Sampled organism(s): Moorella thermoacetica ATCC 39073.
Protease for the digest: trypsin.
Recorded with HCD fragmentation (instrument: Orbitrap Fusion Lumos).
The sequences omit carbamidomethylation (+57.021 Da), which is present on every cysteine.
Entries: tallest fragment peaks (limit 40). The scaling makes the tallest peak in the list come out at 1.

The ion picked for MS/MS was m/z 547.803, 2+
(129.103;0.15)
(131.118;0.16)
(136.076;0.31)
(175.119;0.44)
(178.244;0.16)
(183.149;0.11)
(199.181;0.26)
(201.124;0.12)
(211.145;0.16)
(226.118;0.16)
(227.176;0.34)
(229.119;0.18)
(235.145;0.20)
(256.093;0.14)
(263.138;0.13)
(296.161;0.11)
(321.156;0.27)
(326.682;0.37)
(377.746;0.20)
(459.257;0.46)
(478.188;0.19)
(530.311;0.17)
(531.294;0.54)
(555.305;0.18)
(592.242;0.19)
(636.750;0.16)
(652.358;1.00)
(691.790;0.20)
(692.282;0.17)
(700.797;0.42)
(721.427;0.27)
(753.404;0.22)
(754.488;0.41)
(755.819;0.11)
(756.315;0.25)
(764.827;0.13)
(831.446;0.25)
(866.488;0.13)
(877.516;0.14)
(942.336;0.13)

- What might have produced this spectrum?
  LDLTPPWPR
Reliability: almost certain, 99%

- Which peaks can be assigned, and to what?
  y1 (175.119), a2 (201.124), b2 (229.119), internal TPP (296.161), y5++ (326.682), y4 (555.305), y5 (652.358), y6 (753.404), y7 (866.488)

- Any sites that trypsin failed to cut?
  It has none.

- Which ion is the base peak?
  The identity of the m/z 652.358 peak is y5: the last 5 residues (PPWPR), charge 1+.

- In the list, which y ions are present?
  y1, y4, y5, y6 and y7.